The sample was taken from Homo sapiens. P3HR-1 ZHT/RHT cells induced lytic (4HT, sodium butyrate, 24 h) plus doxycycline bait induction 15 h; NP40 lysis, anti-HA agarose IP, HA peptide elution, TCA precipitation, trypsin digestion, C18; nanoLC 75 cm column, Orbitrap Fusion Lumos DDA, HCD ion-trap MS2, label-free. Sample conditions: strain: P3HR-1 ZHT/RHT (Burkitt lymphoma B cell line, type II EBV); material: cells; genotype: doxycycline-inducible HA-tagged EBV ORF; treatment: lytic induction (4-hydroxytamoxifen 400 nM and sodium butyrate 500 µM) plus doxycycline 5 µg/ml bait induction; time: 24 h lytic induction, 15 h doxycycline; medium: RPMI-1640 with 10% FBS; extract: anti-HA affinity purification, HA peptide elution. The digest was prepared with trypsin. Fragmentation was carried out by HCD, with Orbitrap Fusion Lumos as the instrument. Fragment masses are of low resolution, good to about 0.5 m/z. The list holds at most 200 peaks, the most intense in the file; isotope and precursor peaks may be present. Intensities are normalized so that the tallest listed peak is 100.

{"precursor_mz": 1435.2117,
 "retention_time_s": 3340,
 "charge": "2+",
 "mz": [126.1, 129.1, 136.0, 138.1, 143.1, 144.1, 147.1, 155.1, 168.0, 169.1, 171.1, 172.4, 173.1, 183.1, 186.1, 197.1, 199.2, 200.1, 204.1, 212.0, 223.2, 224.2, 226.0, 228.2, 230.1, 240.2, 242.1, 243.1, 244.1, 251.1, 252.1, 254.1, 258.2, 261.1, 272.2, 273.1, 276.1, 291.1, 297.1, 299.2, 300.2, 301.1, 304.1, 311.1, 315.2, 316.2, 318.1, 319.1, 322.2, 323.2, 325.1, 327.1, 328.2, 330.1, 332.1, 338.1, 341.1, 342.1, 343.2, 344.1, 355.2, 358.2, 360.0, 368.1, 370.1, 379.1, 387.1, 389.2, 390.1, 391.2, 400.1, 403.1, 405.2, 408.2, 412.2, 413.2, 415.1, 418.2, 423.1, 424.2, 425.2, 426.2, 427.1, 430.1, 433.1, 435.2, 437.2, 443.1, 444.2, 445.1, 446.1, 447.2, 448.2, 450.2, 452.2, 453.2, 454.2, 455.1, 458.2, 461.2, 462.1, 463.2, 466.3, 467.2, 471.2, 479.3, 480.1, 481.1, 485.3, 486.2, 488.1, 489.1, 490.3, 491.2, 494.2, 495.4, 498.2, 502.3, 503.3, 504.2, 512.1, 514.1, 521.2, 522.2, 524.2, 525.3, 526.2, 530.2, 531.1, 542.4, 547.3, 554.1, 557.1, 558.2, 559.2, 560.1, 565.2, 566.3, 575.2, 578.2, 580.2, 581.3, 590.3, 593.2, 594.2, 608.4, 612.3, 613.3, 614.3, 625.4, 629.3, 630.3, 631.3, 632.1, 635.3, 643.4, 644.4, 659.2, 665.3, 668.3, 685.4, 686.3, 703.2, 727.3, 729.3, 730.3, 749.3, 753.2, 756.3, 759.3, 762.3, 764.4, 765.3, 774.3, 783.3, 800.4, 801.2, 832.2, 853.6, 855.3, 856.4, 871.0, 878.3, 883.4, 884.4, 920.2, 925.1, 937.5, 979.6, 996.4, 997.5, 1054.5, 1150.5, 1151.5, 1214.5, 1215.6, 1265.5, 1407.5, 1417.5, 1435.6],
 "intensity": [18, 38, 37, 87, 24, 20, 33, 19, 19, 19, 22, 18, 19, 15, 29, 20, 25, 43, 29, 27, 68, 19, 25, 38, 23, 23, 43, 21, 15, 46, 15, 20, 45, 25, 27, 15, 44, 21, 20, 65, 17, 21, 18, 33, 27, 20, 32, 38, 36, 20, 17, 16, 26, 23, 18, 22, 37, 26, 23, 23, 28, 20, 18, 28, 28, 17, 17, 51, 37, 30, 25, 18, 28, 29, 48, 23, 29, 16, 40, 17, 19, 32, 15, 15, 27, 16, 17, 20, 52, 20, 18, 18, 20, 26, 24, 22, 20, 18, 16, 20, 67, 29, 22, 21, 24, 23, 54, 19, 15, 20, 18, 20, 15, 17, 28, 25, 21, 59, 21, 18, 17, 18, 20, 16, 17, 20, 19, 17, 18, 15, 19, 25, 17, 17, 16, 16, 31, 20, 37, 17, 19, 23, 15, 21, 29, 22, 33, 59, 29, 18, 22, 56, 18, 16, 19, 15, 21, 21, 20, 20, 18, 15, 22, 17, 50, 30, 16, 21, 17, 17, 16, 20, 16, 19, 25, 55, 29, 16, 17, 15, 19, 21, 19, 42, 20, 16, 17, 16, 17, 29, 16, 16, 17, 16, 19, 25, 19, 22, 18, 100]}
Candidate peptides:
1. SYATGIQAQGGTNINDAM(+15.99)LM(+15.99)AVQLLEK, probability 90%
Modified residues: oxidation on M18 and oxidation on M20
Calculated mass: 2868.3997 Da
Share of listed intensity explained: 20%
Cleavages seen: 12 of 26
Peaks accounted for: a2 = 223.2 | b5-H2O = 462.1 | y4 = 502.3 | y5 = 630.3 | y7 = 800.4 | b5 = 480.1 | y3 = 389.2 | y6 = 729.3 | b2 = 251.1 | y2 = 276.1 | b4 = 423.1 | immonium Y = 136.0 | b6-H2O = 575.2 | b3 = 322.2 | y1 = 147.1 | y6 iso1 = 730.3 | b5-H2O iso1 = 463.2 | y7 iso1 = 801.2 | a5 = 452.2 | b7-H2O = 703.2 | b6 = 593.2 | y4 iso1 = 503.3 | a8 = 764.4 | b5 iso1 = 481.1 | b8-H2O = 774.3 | b3-H2O = 304.1 | y5 iso1 = 631.3 | y4-NH3 = 485.3